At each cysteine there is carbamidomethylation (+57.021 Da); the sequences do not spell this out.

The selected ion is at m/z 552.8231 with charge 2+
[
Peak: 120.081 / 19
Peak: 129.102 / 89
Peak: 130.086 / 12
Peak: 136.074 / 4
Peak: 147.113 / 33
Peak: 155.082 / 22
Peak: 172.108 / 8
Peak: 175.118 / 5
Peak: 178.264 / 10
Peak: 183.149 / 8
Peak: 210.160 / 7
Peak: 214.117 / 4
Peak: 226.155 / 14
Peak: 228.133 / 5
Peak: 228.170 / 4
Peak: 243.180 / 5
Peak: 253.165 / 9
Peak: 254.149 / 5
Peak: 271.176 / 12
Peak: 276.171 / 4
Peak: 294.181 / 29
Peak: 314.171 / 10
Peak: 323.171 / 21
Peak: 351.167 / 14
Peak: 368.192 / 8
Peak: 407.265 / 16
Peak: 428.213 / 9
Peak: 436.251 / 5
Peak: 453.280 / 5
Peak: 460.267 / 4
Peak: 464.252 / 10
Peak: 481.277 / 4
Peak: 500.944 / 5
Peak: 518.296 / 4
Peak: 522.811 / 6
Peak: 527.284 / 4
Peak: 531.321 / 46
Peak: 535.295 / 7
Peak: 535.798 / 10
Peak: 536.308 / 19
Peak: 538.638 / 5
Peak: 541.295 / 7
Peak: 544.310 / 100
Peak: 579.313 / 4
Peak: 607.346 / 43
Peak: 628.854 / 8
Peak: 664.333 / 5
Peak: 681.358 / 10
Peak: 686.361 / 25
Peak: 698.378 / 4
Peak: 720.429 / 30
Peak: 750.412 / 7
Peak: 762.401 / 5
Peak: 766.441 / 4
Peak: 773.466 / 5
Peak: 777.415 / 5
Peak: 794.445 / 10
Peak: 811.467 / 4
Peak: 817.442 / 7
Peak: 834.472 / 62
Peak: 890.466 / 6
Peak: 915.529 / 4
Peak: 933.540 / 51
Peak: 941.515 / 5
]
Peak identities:
- y1 +K, 147.113
- y2 +F, 294.181
- y3 +L, 407.265
- y4 +E, 536.308
- y5 +A, 607.346
- y6 +L, 720.429
- y7 +N, 834.472
- y8 +V, 933.540
- b1 +(carb)-K, 172.108
- b2 +V, 271.176
- b6, 698.378
- b7 +L, 811.467
- y1-H2O, 129.102
- y1-NH3, 130.086
- y4-H2O, 518.296
- y7-NH3, 817.442
- y8-H2O, 915.529
- b2-H2O, 253.165
- b2-NH3, 254.149
- b3-NH3, 368.192
- b4-NH3, 481.277
- b5-H2O^2, 276.171
- b6-NH3, 681.358
- b7-NH3, 794.445
- b8-NH3, 941.515
- a2, 243.180
- parent-NH3^2, 544.310
- internal-VN, 214.117
- internal-NL, 228.133
- internal-LAE, 314.171
- internal-NLAE, 428.213
- imm(F), 120.081
Sequences that fit:
#1 (carb)-KVNLAELFK, 0.90
Modifications: carbamylation on the N-terminus | Chemical formula: C51H85N13O14 | Theoretical neutral mass: 1103.6339 Da | Mass error: -2.0 ppm | Bond coverage: 8 of 8 | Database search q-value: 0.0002 | Protein match: Peroxiredoxin-5, mitochondrial (Prdx5, P99029) | Protein positions: 71-79 | Species: Mus musculus | Measured neutral mass: 1103.632 Da | Stretches of unproven order: none

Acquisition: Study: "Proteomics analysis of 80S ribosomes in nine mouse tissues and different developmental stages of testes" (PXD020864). The origin of the sample is Mus musculus. Experimental condition: material: kidney; time: adult; extract: 80S ribosome (monosome) proteins. Peptides were generated by digestion with trypsin. Spectra were recorded on Orbitrap Fusion Lumos using HCD fragmentation.